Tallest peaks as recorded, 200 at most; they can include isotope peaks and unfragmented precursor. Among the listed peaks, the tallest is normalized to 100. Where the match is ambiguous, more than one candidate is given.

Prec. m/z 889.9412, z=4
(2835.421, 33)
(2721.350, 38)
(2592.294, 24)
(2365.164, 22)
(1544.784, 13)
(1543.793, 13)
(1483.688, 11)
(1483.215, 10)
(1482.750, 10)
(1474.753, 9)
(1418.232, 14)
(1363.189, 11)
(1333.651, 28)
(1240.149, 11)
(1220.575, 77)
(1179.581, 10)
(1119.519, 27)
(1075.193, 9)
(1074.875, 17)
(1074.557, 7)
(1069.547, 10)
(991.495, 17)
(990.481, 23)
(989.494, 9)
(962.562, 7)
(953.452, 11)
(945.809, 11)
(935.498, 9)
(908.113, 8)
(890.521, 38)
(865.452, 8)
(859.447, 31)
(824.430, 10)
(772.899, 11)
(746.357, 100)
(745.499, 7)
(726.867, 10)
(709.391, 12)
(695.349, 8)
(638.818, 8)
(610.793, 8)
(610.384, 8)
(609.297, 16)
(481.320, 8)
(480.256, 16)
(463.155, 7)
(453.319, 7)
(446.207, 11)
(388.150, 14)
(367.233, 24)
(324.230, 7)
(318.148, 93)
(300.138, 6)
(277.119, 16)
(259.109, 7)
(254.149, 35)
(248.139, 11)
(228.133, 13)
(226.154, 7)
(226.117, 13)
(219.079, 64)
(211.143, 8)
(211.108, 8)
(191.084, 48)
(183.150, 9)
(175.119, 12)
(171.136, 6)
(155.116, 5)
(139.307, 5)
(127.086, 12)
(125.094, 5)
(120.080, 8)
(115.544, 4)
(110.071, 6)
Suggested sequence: M(+15.99)AVQFELEDLNLRPDPEPLLTEMIHEAAYR
Match confidence: 99%
Modifications: oxidation on M1
Elemental formula: C157H246N40O50S2
Error: -0.6 ppm
Backbone bonds with an ion: 18 of 29
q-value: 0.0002
Observed mass: 3555.736 Da
Annotated peaks:
- y6, 746.36
- b3, 318.15
- y10, 1220.58
- b2, 219.08
- a2, 191.08
- b3-CH4SO, 254.15
- y24, 2835.42
- y7, 859.45
- y11, 1333.65
- y9, 1119.52
- y8, 990.48
- y20, 2365.16
- FE internal, 277.12
- y4, 480.26
- y5, 609.30
- y24++, 1418.23
- y13 isotope, 1544.78
- y13, 1543.79
- VQ internal, 228.13
- y1, 175.12
- y24+++, 945.81
- b4, 446.21
- y25++, 1482.75
- y18++, 1069.55
- b25++, 1474.75
- PL-CO internal, 183.15
- F immonium, 120.08
- y10++, 610.79
- y23+++, 908.11
- PL internal, 211.14
- PLL internal, 324.23
- FE-H2O internal, 259.11
- b3-H2O, 300.14
- H immonium, 110.07

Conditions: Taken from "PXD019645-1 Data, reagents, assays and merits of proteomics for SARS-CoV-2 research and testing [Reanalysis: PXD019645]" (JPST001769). The protease here was trypsin. Instrument for these spectra: Orbitrap Fusion Lumos.